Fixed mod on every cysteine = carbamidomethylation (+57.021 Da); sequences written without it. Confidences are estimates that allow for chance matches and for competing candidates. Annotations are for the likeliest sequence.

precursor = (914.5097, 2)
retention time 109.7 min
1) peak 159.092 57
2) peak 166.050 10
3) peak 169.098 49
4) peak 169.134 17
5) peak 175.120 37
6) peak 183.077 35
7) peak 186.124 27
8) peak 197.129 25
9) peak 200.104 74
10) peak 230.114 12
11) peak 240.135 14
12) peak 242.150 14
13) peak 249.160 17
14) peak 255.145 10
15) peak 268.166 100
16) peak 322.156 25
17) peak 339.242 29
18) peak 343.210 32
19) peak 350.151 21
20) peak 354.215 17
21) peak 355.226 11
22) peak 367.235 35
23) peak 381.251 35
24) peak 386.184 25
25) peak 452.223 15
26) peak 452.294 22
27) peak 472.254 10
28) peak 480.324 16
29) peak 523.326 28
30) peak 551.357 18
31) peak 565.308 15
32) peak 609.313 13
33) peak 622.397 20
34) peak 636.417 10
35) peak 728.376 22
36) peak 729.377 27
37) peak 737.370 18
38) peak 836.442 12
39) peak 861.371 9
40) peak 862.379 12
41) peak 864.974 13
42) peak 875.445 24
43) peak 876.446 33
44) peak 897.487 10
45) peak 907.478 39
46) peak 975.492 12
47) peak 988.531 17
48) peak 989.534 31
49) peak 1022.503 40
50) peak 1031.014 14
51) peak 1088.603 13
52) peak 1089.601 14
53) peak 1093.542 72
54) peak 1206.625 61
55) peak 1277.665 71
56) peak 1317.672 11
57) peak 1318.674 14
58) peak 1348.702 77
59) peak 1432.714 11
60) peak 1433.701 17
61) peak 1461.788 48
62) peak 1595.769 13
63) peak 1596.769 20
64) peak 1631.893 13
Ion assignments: 169.10 (PA internal), 169.13 (a2), 175.12 (y1), 197.13 (b2), 268.17 (b3), 339.24 (a4), 343.21 (y3), 367.24 (b4), 381.25 (PAVL internal), 472.25 (y4), 480.32 (b5), 523.33 (PAVLAA internal), 551.36 (b6), 609.31 (y5), 622.40 (b7), 737.37 (y6), 836.44 (y7), 864.97 (y17^2), 907.48 (y8), 1022.50 (y9), 1093.54 (y10), 1206.63 (y11), 1277.67 (y12), 1348.70 (y13), 1461.79 (y14), 1631.89 (y16)
Suggested sequence: VPAVLAALADAVQHEPAR
Estimated confidence: firm
PTMs: none | Formula: C81H134N24O24 | Calculated mass: 1827.0003 Da | Cleavages seen: 16 of 17 | Protein's organism: Bombyx mori | Stretches of unproven order: P16-A17

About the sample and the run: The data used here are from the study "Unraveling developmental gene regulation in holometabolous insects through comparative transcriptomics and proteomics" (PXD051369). Sample from Bombyx mori. Sample conditions: material: whole animal; time: pupa, day 3 post-pupation; stage: pupa. enzyme=trypsin. The fragmentation method was HCD, and the measurements were made on Orbitrap Exploris 480.